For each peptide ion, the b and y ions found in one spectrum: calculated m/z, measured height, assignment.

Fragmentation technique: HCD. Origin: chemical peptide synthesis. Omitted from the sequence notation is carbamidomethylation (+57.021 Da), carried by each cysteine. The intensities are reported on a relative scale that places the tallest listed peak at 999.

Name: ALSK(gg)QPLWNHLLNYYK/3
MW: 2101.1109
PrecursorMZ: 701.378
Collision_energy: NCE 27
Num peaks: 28
147.113 240 y1
185.128 310 b2
272.160 60 b3
310.176 110 y2
473.239 40 y3
475.758 90 y7(2+)
514.298 50 b4
532.780 40 y8(2+)
625.819 120 y9(2+)
642.357 140 b5
645.341 30 b10(2+)
682.362 110 y10(2+)
700.366 170 y5
701.883 949 b11(2+)
730.888 969 y11(2+)
794.917 180 y12(2+)
813.451 150 y6
815.447 30 b13(2+)
852.494 60 b7
896.978 50 b14(2+)
915.986 220 y13(2+)
950.509 150 y7
959.502 999 y14(2+)
978.510 60 b15(2+)
1064.552 120 y8
1250.632 100 y9
1289.675 40 b10
1460.769 150 y11

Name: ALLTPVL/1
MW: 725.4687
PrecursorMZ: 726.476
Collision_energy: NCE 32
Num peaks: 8
185.128 300 b2
231.170 90 y2
298.213 280 b3
328.223 999 y3
399.260 230 b4
429.271 190 y4
496.313 20 b5
595.381 20 b6

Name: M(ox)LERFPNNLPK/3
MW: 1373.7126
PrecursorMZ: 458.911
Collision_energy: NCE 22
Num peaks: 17
147.113 30 y1
244.166 170 y2
261.127 90 b2
273.639 20 b4(2+)
341.698 130 y6(2+)
347.173 50 b5(2+)
357.250 20 y3
471.293 70 y4
493.283 150 y8(2+)
509.742 90 b8(2+)
546.270 20 b4
557.804 999 y9(2+)
566.284 50 b9(2+)
585.336 70 y5
614.346 360 y10(2+)
682.388 140 y6
693.339 50 b5

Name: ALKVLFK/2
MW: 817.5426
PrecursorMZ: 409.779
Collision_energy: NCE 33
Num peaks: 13
147.113 569 y1
185.128 170 b2
294.181 739 y2
313.223 70 b3
317.718 170 y5(2+)
374.260 220 y6(2+)
407.265 529 y3
412.292 250 b4
506.334 739 y4
525.376 150 b5
634.429 999 y5
672.444 30 b6
747.513 150 y6

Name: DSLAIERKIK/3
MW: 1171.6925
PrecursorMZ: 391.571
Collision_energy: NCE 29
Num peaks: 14
147.113 160 y1
203.066 140 b2
260.197 30 y2
272.700 10 y4(2+)
316.150 10 b3
337.221 30 y5(2+)
393.763 210 y6(2+)
429.282 999 y7(2+)
485.824 609 y8(2+)
529.340 130 y9(2+)
544.393 20 y4
673.436 60 y5
786.520 50 y6
857.557 40 y7

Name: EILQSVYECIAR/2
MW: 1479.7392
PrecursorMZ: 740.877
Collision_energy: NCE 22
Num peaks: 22
175.119 80 y1
243.134 380 b2
246.156 130 y2
356.218 170 b3
359.240 50 y3
484.277 180 b4
519.271 190 y4
563.271 200 y9(2+)
571.309 110 b5
619.814 549 y10(2+)
648.313 270 y5
670.377 100 b6
676.356 10 y11(2+)
811.377 999 y6
833.440 40 b7
910.445 320 y7
962.483 30 b8
997.477 889 y8
1125.536 350 y9
1235.598 10 b10
1238.620 170 y10
1306.635 10 b11

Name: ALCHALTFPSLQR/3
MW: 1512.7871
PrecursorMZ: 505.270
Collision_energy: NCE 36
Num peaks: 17
175.119 130 y1
185.128 30 b2
300.677 300 y5(2+)
303.178 50 y2
345.159 30 b3
416.262 130 y3
482.218 140 b4
503.294 539 y4
553.255 240 b5
600.346 999 y5
666.339 120 b6
747.415 50 y6
767.387 80 b7
848.462 30 y7
914.455 20 b8
961.547 10 y8
1032.584 20 y9

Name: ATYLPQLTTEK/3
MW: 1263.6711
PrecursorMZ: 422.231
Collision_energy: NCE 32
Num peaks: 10
147.113 911 y1
173.092 999 b2
336.155 235 b3
377.203 294 y3
408.727 353 y7(2+)
449.239 206 b4
478.251 470 y4
591.335 206 y5
719.393 235 y6
816.446 235 y7

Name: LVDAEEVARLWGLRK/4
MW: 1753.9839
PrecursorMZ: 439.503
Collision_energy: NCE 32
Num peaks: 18
147.113 20 y1
213.160 170 b2
303.214 20 y2
328.187 80 b3
330.203 10 y5(2+)
366.901 20 y9(3+)
399.224 20 b4
416.298 20 y3
464.796 70 y7(2+)
473.319 170 y4
500.314 519 y8(2+)
549.848 659 y9(2+)
614.370 949 y10(2+)
641.843 10 b11(2+)
659.399 90 y5
678.891 999 y11(2+)
714.410 440 y12(2+)
771.923 410 y13(2+)

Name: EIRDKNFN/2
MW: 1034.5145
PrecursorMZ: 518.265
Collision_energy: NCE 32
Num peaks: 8
133.061 909 y1
280.129 869 y2
378.704 589 b6(2+)
399.235 410 b3
452.238 889 b7(2+)
514.262 350 b4
642.357 789 b5
756.400 999 b6